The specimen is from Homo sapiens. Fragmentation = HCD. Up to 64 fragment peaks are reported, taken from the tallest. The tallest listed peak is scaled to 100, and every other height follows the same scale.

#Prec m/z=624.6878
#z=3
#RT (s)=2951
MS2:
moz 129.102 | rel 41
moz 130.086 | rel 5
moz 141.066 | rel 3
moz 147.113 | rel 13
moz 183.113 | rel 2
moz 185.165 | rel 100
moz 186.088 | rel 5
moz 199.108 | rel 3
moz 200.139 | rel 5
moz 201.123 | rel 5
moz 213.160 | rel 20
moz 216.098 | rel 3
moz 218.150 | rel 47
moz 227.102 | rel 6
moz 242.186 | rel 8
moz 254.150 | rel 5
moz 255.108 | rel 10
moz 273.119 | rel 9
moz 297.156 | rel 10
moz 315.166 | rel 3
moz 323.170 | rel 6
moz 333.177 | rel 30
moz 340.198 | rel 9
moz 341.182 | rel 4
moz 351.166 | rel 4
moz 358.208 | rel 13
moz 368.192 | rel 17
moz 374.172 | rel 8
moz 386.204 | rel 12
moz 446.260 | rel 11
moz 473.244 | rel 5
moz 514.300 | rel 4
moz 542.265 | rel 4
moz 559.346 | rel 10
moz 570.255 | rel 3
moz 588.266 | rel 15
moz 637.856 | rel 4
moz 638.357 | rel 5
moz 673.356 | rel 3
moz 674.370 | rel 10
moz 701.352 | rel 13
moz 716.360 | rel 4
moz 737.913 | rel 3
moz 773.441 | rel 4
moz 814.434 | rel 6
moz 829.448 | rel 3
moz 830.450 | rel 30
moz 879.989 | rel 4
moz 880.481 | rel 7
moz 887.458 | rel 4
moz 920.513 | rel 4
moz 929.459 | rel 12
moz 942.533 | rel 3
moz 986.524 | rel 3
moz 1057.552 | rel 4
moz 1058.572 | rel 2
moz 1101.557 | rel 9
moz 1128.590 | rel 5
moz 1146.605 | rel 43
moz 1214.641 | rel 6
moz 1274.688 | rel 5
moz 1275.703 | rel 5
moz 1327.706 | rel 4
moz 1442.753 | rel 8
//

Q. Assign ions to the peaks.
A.
147.113: y1 +K
218.150: y2 +A
333.177: y3 +N(+0.98)
446.260: y4 +I
559.346: y5 +I
674.370: y6 +D
773.441: y7 +V
920.513: y8 +F
1146.605: y10 +PE
1274.688: y11 +K
637.856: y11++
737.913: y13++ +SL
830.450: y16++ +GGA
879.989: y17++ +V
213.160: b2 +LV
129.102: y1-H2O
130.086: y1-NH3
200.139: y2-H2O
201.123: y2-NH3
315.166: y3-H2O
1128.590: y10-H2O
185.165: a2
242.186: a3
186.088: internal GGA
199.108: internal PE-CO
216.098: internal GAS
227.102: internal PE
273.119: internal GGAS
374.172: internal PEF
588.266: internal PEFVD
701.352: internal PEFVDI
638.357: y11++ isotope

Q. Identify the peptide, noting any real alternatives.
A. LVGGASLKPEFVDIIN(+0.98)AK [99%]

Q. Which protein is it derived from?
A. Triosephosphate isomerase (TPI1, P60174), residues 231 to 248.

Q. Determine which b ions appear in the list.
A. b2.

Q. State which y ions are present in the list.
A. y1, y2, y3, y4, y5, y6, y7, y8, y10, y11, y13, y16 and y17.